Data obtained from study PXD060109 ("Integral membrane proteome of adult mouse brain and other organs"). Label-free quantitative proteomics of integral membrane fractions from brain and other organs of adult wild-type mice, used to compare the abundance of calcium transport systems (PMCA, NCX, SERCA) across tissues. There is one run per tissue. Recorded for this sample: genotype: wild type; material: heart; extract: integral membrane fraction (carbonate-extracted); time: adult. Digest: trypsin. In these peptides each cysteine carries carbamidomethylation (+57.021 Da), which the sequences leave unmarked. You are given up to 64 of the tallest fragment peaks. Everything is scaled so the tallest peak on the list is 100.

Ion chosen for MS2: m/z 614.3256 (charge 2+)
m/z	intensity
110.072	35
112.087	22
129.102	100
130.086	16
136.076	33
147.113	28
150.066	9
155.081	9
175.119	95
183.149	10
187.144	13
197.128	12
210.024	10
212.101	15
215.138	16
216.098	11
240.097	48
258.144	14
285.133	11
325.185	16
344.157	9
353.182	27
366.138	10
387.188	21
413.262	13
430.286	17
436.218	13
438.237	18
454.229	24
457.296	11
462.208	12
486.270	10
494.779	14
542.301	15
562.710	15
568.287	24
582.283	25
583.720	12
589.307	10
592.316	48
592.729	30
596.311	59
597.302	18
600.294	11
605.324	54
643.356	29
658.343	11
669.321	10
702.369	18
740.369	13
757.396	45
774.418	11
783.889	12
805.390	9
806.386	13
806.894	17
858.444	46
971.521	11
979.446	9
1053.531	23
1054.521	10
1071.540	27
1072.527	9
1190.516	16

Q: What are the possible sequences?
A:
- [Gln->pyro-Glu]-QQLTNTEVRR, probability 0.99

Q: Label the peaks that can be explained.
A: 175.119 y1, 430.286 y3, 774.418 y6, 438.237 y7 2+, 494.779 y8 2+, 240.097 b2, 353.182 b3, 454.229 b4, 669.321 b6, 1053.531 b9, 413.262 y3-NH3, 542.301 y4-NH3, 643.356 y5-NH3, 757.396 y6-NH3, 858.444 y7-NH3, 971.521 y8-NH3, 486.270 y8-NH3 2+, 436.218 b4-H2O, 212.101 a2, 325.185 a3, 605.324 prec-H2O 2+, 187.144 int. LT-CO, 197.128 int. LT-H2O, 215.138 int. LT, 216.098 int. TN, 112.087 Imm-R-NH3